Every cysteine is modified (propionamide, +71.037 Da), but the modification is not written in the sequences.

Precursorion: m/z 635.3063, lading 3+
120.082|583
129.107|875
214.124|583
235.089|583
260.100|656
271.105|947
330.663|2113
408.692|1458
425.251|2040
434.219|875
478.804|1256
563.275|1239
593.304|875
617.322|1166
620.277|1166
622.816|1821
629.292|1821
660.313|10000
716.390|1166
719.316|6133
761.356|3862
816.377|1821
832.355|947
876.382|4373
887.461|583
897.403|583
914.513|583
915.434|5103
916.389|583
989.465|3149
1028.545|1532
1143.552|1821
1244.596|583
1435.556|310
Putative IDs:
#1 TMSHYVPVLDTPEMQR | 90%
Mass error: +0.1 ppm; Explained intensity: 72%; Bond coverage: 7 of 15; Precursor neutral mass: 1902.897 Da
Fragment assignments: {"y5++": 330.66, "b7++": 408.69, "y3": 434.22, "b10-H2O++": 563.28, "y10++": 593.30, "precursor-H2O+++": 629.29, "y5": 660.31, "b6": 719.32, "y6": 761.36, "b7": 816.38, "y7": 876.38, "b8": 915.43, "y8": 989.47, "b10": 1143.55, "b11": 1244.60}

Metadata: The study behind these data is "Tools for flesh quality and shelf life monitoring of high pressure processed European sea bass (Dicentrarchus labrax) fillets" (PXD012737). Sampled organism(s): Dicentrarchus labrax. The study tests how high pressure processing (600 MPa, 25 °C, 5 min) affects the quality and shelf life of European sea bass fillets stored at 2 °C, compared with unprocessed control fillets. Label-free SWATH-MS proteomics was run on pooled myofibrillar and sarcoplasmic protein extracts from control and processed fillets after short-term and long-term storage. Experimental condition: run type: pooled QC. Proteins were digested with trypsin. The peptides were measured on TripleTOF 5600.